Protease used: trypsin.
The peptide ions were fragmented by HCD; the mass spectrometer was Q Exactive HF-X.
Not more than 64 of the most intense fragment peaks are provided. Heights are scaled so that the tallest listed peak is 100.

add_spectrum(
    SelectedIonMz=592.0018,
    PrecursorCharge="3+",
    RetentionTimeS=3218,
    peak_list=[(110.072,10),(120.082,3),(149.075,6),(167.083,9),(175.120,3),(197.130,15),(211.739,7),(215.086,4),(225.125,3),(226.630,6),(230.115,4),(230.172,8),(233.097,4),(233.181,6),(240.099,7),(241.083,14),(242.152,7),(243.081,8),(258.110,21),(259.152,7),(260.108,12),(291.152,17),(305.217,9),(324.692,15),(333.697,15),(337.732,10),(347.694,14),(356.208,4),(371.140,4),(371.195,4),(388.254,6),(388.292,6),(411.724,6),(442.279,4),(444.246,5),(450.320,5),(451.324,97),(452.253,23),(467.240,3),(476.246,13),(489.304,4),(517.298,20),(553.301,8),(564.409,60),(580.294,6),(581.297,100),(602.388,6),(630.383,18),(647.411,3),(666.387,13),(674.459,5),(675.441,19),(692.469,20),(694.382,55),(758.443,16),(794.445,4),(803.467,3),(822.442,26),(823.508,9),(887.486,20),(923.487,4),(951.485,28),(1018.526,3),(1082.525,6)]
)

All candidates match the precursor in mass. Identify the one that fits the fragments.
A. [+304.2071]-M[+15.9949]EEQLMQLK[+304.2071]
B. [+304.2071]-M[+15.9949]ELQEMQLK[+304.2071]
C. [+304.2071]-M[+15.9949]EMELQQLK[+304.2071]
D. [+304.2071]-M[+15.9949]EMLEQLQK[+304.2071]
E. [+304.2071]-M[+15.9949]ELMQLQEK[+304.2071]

Select B ([+304.2071]-M[+15.9949]ELQEMQLK[+304.2071]). Count of matched b and y ions: 8 for A, 10 for B, 6 for C, 5 for D and 4 for E.

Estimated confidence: confident, 99%
Peaks accounted for:
- y1, 451.324
- y2, 564.409
- y3, 692.469
- y4, 823.508
- b1, 452.253
- b2, 581.297
- b3, 694.382
- b4, 822.442
- b5, 951.485
- b6, 1082.525
- y3-H2O, 674.459
- y3-NH3, 675.441
- b2-CH4SO, 517.298
- b3-CH4SO, 630.383
- b4-CH4SO, 758.443
- b5-CH4SO, 887.486
- b6-CH4SO, 1018.526
- a2, 553.301
- a3, 666.387
- a4, 794.445
- a5, 923.487
- int QE-CO, 230.115
- int QE-H2O, 240.099
- int LQ, 242.152
- int QE, 258.110
- int MQ, 260.108
- int ELQ, 371.195
- whole tag, 305.217